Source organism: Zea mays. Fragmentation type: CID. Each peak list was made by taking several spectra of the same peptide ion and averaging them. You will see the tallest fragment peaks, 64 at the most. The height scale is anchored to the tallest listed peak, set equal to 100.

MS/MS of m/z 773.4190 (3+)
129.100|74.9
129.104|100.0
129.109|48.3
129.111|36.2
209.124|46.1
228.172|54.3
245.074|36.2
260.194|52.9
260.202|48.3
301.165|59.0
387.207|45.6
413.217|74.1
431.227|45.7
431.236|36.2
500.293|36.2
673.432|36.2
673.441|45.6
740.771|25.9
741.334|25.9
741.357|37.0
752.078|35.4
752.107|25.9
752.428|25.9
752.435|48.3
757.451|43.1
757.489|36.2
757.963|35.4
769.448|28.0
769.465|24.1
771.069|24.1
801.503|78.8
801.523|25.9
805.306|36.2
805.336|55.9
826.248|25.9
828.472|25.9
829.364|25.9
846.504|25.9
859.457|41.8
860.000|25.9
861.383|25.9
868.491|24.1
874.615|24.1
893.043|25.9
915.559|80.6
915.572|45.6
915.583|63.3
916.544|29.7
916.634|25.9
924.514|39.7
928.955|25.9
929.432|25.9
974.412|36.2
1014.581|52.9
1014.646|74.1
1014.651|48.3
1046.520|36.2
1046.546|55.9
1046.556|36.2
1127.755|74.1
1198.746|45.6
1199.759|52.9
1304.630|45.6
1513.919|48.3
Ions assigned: 260.19 y2 +IK | 673.43 y7 | 801.52 y8 +K | 915.56 y9 +N | 1014.65 y10 +V | 1127.76 y11 +L | 1198.75 y12 +A | 1513.92 y15 +PAF | 757.45 y15²⁺ | 859.46 y17²⁺ +GM(+15.99) | 228.17 b2 +VK | 805.34 b7 | 1304.63 b12 | 129.10 y1-H2O | 928.96 b18-H2O²⁺ | 929.43 b18-NH3²⁺ | 387.21 internal PAFA | 500.29 internal PAFAL | 757.96 y15²⁺+i | 1199.76 y12+i
Proposed peptides:
#1 VKDEEGM(+15.99)PAFALVNKATGLAIK, 0.90
Elemental formula: C103H172N26O32S | Calculated monoisotopic mass: 2317.2352 Da | Explained intensity: 37% | Bonds covered: 10 of 21 | Order not fixed by the main ion series: V1-K2, D3-E5, G6-M7, P8-F10, A16-A20, I21-K22